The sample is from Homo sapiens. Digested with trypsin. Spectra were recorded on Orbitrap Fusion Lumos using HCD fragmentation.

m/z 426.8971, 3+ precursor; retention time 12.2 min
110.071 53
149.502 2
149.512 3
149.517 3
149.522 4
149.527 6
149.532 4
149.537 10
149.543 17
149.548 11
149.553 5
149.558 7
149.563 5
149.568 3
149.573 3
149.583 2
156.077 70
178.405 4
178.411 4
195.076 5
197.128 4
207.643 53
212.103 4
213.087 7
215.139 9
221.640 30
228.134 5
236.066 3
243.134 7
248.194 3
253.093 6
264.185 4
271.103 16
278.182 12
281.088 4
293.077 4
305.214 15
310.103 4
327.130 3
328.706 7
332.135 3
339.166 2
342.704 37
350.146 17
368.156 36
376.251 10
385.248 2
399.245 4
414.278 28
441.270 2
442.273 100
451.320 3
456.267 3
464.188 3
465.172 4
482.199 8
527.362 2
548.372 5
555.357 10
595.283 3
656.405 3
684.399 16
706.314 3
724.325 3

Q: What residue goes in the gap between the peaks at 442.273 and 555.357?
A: The match is leucine or isoleucine (L/I): gap 113.084, residue mass 113.084.

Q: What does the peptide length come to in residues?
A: The peptide has 8 residues.

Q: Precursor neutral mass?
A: It comes to 1277.669 Da, via (m/z − 1.00728) × 3.

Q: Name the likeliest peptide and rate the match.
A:
#1 [TMTpro]-HLEINPDH: 99%

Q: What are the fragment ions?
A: {"b1": 442.273, "y1": 156.077, "immonium H": 110.071, "b3++": 342.704, "y3": 368.156, "b1++": 221.640, "a1": 414.278, "y3-H2O": 350.146, "y2": 271.103, "b3": 684.399, "whole tag": 305.214, "b2++": 278.182, "b2": 555.357, "int(LE-CO)": 215.139, "y4": 482.199, "int(LE)": 243.134, "int(PD)": 213.087, "y2-H2O": 253.093, "int(IN)": 228.134, "y4-NH3": 465.172, "int(NP)": 212.103, "b4++": 399.245, "int(NPD)": 327.130, "b5++": 456.267, "y5": 595.283, "y6-H2O": 706.314, "y4-H2O": 464.188, "y6": 724.325, "a3": 656.405, "a2": 527.362}

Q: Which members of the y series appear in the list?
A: y1, y2, y3, y4, y5 and y6.

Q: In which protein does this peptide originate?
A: Putative heat shock protein HSP 90-alpha A4 (HSP90AA4P, Q58FG1), residues 321 to 328; the same sequence is also encoded elsewhere (other genes: 3).